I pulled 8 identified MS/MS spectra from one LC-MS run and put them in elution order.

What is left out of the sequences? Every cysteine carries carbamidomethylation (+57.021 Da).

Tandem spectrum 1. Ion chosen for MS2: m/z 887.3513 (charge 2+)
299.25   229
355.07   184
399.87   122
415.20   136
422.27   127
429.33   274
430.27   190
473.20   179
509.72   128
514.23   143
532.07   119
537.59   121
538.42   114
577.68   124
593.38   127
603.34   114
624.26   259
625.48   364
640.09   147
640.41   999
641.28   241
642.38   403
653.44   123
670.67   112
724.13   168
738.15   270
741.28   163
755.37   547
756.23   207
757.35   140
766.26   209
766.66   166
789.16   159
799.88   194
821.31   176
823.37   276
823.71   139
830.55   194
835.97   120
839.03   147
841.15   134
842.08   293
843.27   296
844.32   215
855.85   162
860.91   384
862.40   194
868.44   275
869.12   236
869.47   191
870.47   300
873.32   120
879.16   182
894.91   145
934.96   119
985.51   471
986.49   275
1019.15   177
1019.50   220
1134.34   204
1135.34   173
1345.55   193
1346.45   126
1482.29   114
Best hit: AADDDDGETEDPNPGGAK - fairly confident, 90%
Molecular formula: C69H104N20O35
Peak annotations:
429.33 → y5
640.41 → y7
755.37 → y8
985.51 → y10
603.34 → b6
789.16 → b8
1019.50 → b10
1134.34 → b11
1345.55 → b13
642.38 → b7-H2O
862.40 → a9
641.28 → y7 isotope
756.23 → y8 isotope
986.49 → y10 isotope
1135.34 → b11 isotope
1346.45 → b13 isotope

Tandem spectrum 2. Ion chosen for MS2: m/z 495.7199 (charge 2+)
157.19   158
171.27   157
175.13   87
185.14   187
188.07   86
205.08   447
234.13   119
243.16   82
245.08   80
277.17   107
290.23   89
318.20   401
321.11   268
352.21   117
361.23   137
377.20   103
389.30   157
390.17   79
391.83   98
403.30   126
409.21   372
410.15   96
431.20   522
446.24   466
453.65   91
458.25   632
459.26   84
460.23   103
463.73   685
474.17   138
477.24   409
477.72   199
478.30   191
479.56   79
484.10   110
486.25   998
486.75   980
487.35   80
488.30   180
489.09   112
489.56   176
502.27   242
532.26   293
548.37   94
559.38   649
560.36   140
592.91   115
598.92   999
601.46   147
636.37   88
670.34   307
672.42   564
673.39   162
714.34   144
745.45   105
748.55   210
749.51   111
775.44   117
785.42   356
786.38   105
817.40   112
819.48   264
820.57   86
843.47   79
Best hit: (ac)-MM(ox)ALDHSK - fairly confident, 95%
Molecular formula: C40H67N11O14S2
Peak annotations:
234.13 → y2
486.25 → y4
670.34 → y6
817.40 → y7
409.21 → y7^2+
321.11 → b2
486.75 → precursor-H2O^2+

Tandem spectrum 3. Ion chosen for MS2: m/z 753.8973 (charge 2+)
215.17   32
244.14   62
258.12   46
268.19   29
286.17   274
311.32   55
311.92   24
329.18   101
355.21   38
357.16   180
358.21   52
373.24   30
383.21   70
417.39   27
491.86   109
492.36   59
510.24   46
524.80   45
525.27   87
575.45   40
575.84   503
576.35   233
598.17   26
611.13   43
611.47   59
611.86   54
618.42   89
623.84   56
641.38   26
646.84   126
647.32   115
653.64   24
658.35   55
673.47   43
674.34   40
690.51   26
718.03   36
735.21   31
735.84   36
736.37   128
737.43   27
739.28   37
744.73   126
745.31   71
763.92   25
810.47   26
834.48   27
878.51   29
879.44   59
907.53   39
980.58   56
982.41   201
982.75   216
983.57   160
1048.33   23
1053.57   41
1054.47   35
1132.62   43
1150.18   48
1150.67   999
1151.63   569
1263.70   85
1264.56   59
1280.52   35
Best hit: VDAAPAPIVYHEPK - confident, 99%
Molecular formula: C70H107N17O20
Peak annotations:
244.14 → y2
373.24 → y3
510.24 → y4
673.47 → y5
982.41 → y8
491.86 → y8^2+
1053.57 → y9
1150.67 → y10
575.84 → y10^2+
611.47 → y11^2+
646.84 → y12^2+
215.17 → b2
286.17 → b3
357.16 → b4
525.27 → b6
834.48 → b9
1263.70 → b12
355.21 → y3-H2O
1132.62 → y10-H2O
268.19 → b3-H2O
258.12 → a3
329.18 → a4
744.73 → precursor-H2O^2+
358.21 → b4 isotope
1151.63 → y10 isotope
1264.56 → b12 isotope

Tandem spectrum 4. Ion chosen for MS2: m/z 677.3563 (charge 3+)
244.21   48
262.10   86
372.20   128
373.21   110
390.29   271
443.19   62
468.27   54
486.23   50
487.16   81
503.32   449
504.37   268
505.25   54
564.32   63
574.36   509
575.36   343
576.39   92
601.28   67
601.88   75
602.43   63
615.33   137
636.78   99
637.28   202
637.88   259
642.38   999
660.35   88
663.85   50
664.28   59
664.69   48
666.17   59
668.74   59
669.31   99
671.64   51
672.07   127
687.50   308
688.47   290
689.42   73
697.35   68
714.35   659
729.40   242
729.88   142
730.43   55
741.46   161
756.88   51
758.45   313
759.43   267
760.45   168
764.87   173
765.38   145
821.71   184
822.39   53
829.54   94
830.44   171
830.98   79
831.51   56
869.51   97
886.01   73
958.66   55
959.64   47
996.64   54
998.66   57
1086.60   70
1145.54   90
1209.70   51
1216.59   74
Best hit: GGEKPPPPPTDQAAIAIQSR - confident, 99%
Molecular formula: C88H144N26O29
Peak annotations:
262.10 → y2
390.29 → y3
503.32 → y4
574.36 → y5
687.50 → y6
758.45 → y7
829.54 → y8
830.44 → y16^2+
372.20 → b4
601.28 → b12^2+
637.28 → b13^2+
764.87 → b16^2+
486.23 → y4-NH3
741.46 → y7-NH3

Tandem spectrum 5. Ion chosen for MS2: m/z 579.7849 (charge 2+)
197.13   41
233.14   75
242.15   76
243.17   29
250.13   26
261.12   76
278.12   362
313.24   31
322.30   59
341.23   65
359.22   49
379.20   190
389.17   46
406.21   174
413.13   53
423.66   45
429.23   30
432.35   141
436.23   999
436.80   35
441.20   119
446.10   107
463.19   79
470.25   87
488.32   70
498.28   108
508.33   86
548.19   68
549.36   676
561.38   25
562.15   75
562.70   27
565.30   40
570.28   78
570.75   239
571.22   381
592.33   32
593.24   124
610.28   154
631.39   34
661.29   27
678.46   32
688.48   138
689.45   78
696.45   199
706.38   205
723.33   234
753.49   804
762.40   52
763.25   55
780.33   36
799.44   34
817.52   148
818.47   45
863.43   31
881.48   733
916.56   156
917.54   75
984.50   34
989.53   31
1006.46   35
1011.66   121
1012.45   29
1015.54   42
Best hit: YNQGFIGGFR - confident, 99%
Molecular formula: C54H75N15O14
Peak annotations:
322.30 → y2
379.20 → y3
436.23 → y4
549.36 → y5
696.45 → y6
753.49 → y7
881.48 → y8
441.20 → y8^2+
498.28 → y9^2+
278.12 → b2
406.21 → b3
463.19 → b4
610.28 → b5
723.33 → b6
780.33 → b7
984.50 → b9
863.43 → y8-H2O
261.12 → b2-NH3
389.17 → b3-NH3
446.10 → b4-NH3
592.33 → b5-H2O
593.24 → b5-NH3
706.38 → b6-NH3
762.40 → b7-H2O
250.13 → a2
571.22 → precursor-H2O^2+

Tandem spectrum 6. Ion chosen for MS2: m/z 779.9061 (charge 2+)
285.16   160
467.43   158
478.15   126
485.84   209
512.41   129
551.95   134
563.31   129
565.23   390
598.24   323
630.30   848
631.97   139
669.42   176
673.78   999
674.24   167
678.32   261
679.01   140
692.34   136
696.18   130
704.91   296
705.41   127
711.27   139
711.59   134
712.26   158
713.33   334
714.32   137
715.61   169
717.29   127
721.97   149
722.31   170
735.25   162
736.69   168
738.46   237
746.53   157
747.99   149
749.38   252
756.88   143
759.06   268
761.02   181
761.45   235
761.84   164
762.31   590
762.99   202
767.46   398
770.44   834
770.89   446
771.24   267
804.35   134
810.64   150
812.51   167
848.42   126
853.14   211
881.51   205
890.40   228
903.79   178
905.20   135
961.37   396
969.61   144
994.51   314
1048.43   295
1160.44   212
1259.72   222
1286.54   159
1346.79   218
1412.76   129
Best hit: LVSPNDALAIGM(ox)VDK - confident, 99%
Molecular formula: C67H115N17O23S
Peak annotations:
565.23 → y5
678.32 → y6
749.38 → y7
467.43 → y9^2+
1048.43 → y10
1259.72 → y12
630.30 → y12^2+
673.78 → y13^2+
881.51 → b9
994.51 → b10
1412.76 → b14
598.24 → a6
770.44 → precursor-H2O^2+

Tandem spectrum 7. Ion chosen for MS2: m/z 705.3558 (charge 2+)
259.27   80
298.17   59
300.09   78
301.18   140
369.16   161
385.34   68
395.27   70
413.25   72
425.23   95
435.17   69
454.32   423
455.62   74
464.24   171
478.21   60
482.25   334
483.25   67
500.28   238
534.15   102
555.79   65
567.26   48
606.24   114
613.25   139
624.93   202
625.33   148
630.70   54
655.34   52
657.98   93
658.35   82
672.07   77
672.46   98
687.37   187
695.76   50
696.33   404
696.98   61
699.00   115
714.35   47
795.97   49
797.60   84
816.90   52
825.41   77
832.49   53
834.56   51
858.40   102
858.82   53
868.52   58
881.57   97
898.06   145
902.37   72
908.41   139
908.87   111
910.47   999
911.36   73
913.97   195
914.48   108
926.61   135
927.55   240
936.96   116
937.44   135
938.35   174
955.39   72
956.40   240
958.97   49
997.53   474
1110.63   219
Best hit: EGILSPVTGMSYR - confident, 99%
Molecular formula: C61H100N16O20S
Peak annotations:
425.23 → y3
613.25 → y5
714.35 → y6
910.47 → y8
997.53 → y9
1110.63 → y10
555.79 → y10^2+
300.09 → b3
413.25 → b4
500.28 → b5
797.60 → b8
395.27 → b4-H2O
482.25 → b5-H2O
385.34 → a4
696.33 → precursor-H2O^2+
911.36 → y8 isotope

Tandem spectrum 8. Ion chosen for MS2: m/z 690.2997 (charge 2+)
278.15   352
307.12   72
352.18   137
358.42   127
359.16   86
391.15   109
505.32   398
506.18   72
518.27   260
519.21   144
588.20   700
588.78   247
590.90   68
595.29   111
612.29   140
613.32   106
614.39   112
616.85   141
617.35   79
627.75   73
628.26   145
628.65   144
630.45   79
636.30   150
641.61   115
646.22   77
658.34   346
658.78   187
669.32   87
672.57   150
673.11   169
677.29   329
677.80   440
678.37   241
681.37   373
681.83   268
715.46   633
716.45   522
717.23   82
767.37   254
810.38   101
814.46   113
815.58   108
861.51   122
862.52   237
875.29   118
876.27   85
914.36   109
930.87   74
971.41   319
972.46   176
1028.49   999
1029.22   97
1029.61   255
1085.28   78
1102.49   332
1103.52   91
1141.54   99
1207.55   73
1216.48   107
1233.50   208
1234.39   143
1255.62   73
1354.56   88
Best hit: FGFGGM(ox)MMNIMK - confident, 99%
Molecular formula: C60H94N14O15S4
Peak annotations:
278.15 → y2
505.32 → y4
636.30 → y5
767.37 → y6
914.36 → y7
971.41 → y8
1028.49 → y9
588.20 → y10^2+
616.85 → y11^2+
352.18 → b3
875.29 → b8
1102.49 → b10
1233.50 → b11
595.29 → b6-H2O
1216.48 → b11-NH3
391.15 → b4-H2O or y3
681.37 → precursor-H2O^2+
506.18 → y4 isotope
876.27 → b8 isotope
972.46 → y8 isotope
1103.52 → b10 isotope
1234.39 → b11 isotope

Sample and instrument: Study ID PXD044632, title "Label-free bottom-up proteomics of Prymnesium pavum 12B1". The sample was sourced from Prymnesium parvum. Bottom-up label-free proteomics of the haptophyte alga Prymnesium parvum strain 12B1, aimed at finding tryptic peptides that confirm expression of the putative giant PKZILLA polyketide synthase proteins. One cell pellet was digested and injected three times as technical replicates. Experimental condition: strain: 12B1; material: lyophilized cell pellet; extract: tryptic peptides (urea/SDS lysate). Digestion enzyme: trypsin. Mass spectrometer: Orbitrap Fusion. Fragmentation method: CID. Low-resolution MS/MS; allow 0.5 m/z on fragment masses.